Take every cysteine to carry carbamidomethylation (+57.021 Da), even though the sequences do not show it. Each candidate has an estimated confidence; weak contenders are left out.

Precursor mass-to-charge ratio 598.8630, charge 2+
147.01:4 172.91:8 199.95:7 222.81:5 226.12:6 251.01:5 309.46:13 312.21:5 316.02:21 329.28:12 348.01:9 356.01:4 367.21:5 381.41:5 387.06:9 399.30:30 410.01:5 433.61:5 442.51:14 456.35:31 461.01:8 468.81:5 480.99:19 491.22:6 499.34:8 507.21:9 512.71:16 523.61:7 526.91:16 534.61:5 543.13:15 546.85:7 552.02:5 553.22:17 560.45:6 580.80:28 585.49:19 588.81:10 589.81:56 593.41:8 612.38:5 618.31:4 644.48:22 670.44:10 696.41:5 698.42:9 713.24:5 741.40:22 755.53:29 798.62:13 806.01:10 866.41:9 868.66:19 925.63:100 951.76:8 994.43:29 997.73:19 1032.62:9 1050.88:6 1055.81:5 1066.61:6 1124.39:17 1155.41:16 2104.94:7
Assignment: AKELGLEPIVK (prob. 0.99)
Modified residues: none
Precursor mass error: -5.2 ppm
Source protein: Acetyl-CoA acetyltransferase (dnm_072130, A0A975BT60)
Protein positions: 301-311
Species: Desulfonema magnum
Order not shown by the fragments: A1-K2, P8-I9
What each peak is:
456.35	y4
585.49	y5
698.42	y6
755.53	y7
868.66	y8
997.73	y9
329.28	b3
442.51	b4
499.34	b5
612.38	b6
741.40	b7
951.76	b9
1050.88	b10
312.21	b3-NH3
1032.62	b10-H2O
589.81	prec-H2O^2+

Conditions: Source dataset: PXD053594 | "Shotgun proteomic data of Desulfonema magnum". The origin of the sample is Desulfonema magnum str. Montpellier. Experimental condition: material: cells; medium: fumarate; extract: whole-cell lysate, in-solution tryptic digest (shotgun). Enzyme used for proteolysis: trypsin. The spectra were recorded on Bruker Daltonics amaZon series. Fragments were measured at unit resolution, so match them within 0.5 m/z.